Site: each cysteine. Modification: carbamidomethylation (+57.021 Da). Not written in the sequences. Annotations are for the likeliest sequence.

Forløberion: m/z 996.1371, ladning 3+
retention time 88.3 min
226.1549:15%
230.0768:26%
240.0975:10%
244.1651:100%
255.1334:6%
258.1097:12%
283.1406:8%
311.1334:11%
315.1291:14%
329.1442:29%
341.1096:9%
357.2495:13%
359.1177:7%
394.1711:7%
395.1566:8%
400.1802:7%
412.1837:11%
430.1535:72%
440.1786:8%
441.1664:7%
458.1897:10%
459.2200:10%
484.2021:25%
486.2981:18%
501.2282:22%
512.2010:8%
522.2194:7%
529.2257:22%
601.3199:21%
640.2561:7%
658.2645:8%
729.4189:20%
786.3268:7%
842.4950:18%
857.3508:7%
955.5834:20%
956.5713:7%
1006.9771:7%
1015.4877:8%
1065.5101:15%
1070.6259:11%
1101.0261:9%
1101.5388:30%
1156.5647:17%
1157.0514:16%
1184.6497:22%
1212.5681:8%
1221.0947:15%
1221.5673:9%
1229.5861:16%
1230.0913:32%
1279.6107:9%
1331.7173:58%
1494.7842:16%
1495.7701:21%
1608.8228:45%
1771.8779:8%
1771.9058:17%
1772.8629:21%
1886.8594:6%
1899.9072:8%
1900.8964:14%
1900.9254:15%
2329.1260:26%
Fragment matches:
| m/z | ion |
|---|---|
| 244.1651 | y(2) +PK |
| 357.2495 | y(3) +L |
| 486.2981 | y(4) +E |
| 601.3199 | y(5) +D |
| 729.4189 | y(6) +K |
| 842.4950 | y(7) +L |
| 955.5834 | y(8) +L |
| 1070.6259 | y(9) +D |
| 1184.6497 | y(10) +N |
| 1331.7173 | y(11) +F |
| 1494.7842 | y(12) +Y |
| 1608.8228 | y(13) +N |
| 1771.8779 | y(14) +Y |
| 1900.9254 | y(15) +E |
| 1065.5101 | y(17)++ +TQ |
| 1101.0261 | y(18)++ +A |
| 2329.1260 | y(19) +Q |
| 1229.5861 | y(20)++ +E |
| 315.1291 | b(3) +AEN |
| 430.1535 | b(4) +D |
| 529.2257 | b(5) +V |
| 658.2645 | b(6) +E |
| 786.3268 | b(7) +Q |
| 857.3508 | b(8) +A |
| 226.1549 | y(2)-H2O |
| 1156.5647 | y(19)-NH3++ |
| 1221.0947 | y(20)-NH3++ |
| 512.2010 | b(5)-NH3 |
| 640.2561 | b(6)-H2O |
| 501.2282 | a(5) |
| 230.0768 | int ND |
| 240.0975 | int EQ-H2O |
| 258.1097 | int EQ |
| 329.1442 | int NDV |
| 341.1096 | int END-H2O |
| 359.1177 | int END |
| 458.1897 | int ENDV |
| 522.2194 | int TQEY |
| 1230.0913 | y(20)++ isotope |
Likeliest peptide: AENDVEQATQEYNYFNDLLKDELPK
Est. probability: 99%
Could also be: none in contention
Share of listed intensity explained: 74%
Backbone bonds with an ion: 20 of 24
Protein match: RVS167 protein (SMACR_07517, A0A8S8ZZY2)
Species: Sordaria macrospora
Observed mass: 2985.389 Da

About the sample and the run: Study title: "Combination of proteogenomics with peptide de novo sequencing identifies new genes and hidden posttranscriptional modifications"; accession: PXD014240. Source species: Sordaria macrospora. Conditions of this sample: strain: R19027 (wild type); genotype: wild type; genome: PRJNA391581; material: mycelium; time: 7 days; medium: BMM liquid medium; method: trypsin digestion, pH 8. Protease for the digest: trypsin.